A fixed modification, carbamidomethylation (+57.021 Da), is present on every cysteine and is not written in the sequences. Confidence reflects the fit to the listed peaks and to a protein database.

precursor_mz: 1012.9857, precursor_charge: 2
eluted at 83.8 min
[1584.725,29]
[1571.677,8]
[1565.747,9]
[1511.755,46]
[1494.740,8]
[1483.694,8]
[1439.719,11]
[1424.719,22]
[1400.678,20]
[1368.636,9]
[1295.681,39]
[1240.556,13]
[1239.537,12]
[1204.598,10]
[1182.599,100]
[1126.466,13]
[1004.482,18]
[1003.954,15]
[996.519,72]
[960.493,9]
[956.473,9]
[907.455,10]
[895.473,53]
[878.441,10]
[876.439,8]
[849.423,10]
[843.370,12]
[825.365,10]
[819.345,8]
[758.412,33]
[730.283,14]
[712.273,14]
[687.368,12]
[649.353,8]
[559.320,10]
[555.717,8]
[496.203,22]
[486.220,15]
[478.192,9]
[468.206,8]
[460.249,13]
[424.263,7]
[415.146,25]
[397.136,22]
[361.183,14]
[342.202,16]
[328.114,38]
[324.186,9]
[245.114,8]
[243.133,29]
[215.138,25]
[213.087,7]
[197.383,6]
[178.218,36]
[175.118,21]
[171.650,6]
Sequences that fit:
#1 PDDSVSELWTHAQVVGER (prob. 0.99)
Mods: none | Chemical formula: C87H133N25O31 | Theoretical neutral mass: 2023.9599 Da | Share of listed intensity explained: 68% | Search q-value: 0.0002 | Neutral mass: 2023.957 Da
Assignments:
[1584.725,29] "unassigned"
[1571.677,8] "unassigned"
[1565.747,9] "unassigned"
[1511.755,46] "y13"
[1494.740,8] "y13-NH3"
[1483.694,8] "unassigned"
[1439.719,11] "unassigned"
[1424.719,22] "y12"
[1400.678,20] "unassigned"
[1368.636,9] "unassigned"
[1295.681,39] "y11"
[1240.556,13] "unassigned"
[1239.537,12] "unassigned"
[1204.598,10] "unassigned"
[1182.599,100] "y10"
[1126.466,13] "unassigned"
[1004.482,18] "p-NH3++"
[1003.954,15] "unassigned"
[996.519,72] "y9"
[960.493,9] "unassigned"
[956.473,9] "unassigned"
[907.455,10] "unassigned"
[895.473,53] "y8"
[878.441,10] "y8-NH3"
[876.439,8] "unassigned"
[849.423,10] "y15++"
[843.370,12] "b8"
[825.365,10] "b8-H2O"
[819.345,8] "unassigned"
[758.412,33] "y7"
[730.283,14] "b7"
[712.273,14] "b7-H2O"
[687.368,12] "y6"
[649.353,8] "unassigned"
[559.320,10] "y5"
[555.717,8] "unassigned"
[496.203,22] "b5-H2O"
[486.220,15] "unassigned"
[478.192,9] "unassigned"
[468.206,8] "unassigned"
[460.249,13] "y4"
[424.263,7] "unassigned"
[415.146,25] "b4"
[397.136,22] "b4-H2O"
[361.183,14] "y3"
[342.202,16] "unassigned"
[328.114,38] "b3"
[324.186,9] "unassigned"
[245.114,8] "unassigned"
[243.133,29] "int EL"
[215.138,25] "int EL-CO"
[213.087,7] "b2"
[197.383,6] "unassigned"
[178.218,36] "unassigned"
[175.118,21] "y1"
[171.650,6] "unassigned"

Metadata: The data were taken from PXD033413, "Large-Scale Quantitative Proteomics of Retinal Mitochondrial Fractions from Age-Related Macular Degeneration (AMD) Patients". The sample was obtained from Homo sapiens. Sample conditions: material: retinal pigment epithelium, organelle-enriched fraction; clinical group: early AMD (Minnesota Grading System stage 2). Proteins were subjected to digestion with trypsin. Measurements were performed with Orbitrap Fusion Lumos as the instrument.